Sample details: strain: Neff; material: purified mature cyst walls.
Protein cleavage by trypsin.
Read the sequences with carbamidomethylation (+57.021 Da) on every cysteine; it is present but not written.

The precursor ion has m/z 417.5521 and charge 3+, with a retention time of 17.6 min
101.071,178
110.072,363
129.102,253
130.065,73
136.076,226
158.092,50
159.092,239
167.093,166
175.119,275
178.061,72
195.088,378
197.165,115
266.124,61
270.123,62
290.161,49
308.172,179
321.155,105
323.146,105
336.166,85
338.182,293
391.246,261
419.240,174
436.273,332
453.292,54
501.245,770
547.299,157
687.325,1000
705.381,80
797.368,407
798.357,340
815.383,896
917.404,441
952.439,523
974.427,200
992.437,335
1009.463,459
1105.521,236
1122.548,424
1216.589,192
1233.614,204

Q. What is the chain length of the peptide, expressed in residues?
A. It has 9 residues.

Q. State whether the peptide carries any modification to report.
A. No reportable modification.

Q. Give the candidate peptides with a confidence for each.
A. KIGHQWYYR - confident, 99%

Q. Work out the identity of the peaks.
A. 101.07: Q immonium | 110.07: H immonium | 136.08: Y immonium | 158.09: y1-NH3 | 159.09: W immonium | 167.09: int. GH-CO | 175.12: y1 | 195.09: int. GH | 266.12: int. HQ | 308.17: int. IGH | 321.16: y2-NH3 | 323.15: int. GHQ | 338.18: y2 | 419.24: b4-NH3 | 501.25: y3 | 547.30: b5-NH3 | 687.33: y4 | 798.36: y5-NH3 | 815.38: y5 | 952.44: y6 | 992.44: y7-NH3 | 1009.46: y7 | 1105.52: y8-NH3 | 1122.55: y8

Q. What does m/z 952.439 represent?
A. The ion y6 accounts for m/z 952.439: the last 6 residues (HQWYYR), charge 1+.

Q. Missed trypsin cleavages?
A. Cleavage was missed after K1, for a total of 1.

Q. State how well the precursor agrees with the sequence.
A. The error is -0.9 ppm, given a calculated m/z of 417.5525.